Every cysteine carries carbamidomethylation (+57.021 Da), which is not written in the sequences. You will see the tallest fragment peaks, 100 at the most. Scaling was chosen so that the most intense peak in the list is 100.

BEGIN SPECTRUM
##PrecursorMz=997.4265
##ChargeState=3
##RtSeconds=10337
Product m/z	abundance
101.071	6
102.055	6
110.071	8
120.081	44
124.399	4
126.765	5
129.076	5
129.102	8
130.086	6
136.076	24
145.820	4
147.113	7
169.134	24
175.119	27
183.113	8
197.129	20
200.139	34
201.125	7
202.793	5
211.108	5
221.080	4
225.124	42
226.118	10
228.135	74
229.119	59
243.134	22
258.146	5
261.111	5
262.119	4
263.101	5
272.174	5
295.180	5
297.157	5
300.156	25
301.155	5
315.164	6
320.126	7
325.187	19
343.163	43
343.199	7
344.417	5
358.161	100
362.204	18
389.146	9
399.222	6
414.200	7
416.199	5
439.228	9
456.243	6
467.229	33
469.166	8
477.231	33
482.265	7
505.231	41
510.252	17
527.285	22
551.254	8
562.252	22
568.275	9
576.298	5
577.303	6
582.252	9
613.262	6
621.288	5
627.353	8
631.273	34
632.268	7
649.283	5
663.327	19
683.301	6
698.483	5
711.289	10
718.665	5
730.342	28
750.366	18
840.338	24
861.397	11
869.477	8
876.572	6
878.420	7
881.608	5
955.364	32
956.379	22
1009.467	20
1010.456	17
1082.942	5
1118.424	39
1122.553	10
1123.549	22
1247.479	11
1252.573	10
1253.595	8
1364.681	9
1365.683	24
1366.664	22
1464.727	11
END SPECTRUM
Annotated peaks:
* 175.119 = y1 +R
* 467.229 = y3 +YE
* 582.252 = y4 +D
* 711.289 = y5 +E
* 840.338 = y6 +E
* 955.364 = y7 +D
* 1118.424 = y8 +Y
* 1247.479 = y9 +E
* 243.134 = b2 +[Acetyl]-SL
* 358.161 = b3 +D
* 505.231 = b4 +F
* 562.252 = b5 +G
* 649.283 = b6 +S
* 225.124 = b2-H2O
* 631.273 = b6-H2O
* 730.342 = b7-H2O
* 102.055 = a1
* 477.231 = a4
* 621.288 = a6
* 258.146 = SVA internal
* 315.164 = GSVA internal
* 320.126 = DFG internal
* 325.187 = PVQ internal
* 439.228 = PVQN internal
* 568.275 = PVQNE internal
* 683.301 = PVQNED internal
* 101.071 = imm Q
* 120.081 = imm F
* 136.076 = imm Y
Peptide call: [Acetyl]-SLDFGSVALPVQNEDEEYDEEDYER [0.99]
Calculated monoisotopic mass: 2989.2625 Da
Error: -1.6 ppm
Explained intensity: 44%
Protein match: Centrosomal protein of 152 kDa (CEP152, O94986)
Protein positions: 2-26
Protein's organism: Homo sapiens
Order not fixed by the main ion series: S1-L2, V7-E16, Y23-E24

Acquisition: In terms of species, the sample is from Homo sapiens. Recorded for this sample: material: purified centrosomes; extract: centrosome fraction; method: nanoLC-MS/MS, Q Exactive. The digesting enzyme was trypsin. Which fragmentation method? HCD.